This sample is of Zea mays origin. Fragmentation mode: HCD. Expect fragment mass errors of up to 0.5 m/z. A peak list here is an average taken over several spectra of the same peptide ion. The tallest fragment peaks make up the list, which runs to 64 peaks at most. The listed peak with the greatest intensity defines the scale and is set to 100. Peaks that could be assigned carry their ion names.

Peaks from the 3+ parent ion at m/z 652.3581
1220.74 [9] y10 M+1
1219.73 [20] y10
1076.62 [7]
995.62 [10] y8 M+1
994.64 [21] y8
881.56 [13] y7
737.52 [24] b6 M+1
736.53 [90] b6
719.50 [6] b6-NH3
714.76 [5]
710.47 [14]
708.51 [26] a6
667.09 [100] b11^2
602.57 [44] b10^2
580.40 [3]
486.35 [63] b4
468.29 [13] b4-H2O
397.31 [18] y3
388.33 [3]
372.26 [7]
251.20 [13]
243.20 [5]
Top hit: RLTDLHPQIEELLYSK
Match probability: 90%
Modified residues: none | Monoisotopic mass: 1954.0524 Da | Intensity explained: 89% | Order taken from the database: R1-D4, L5-H6, P7-Q8, Y14-K16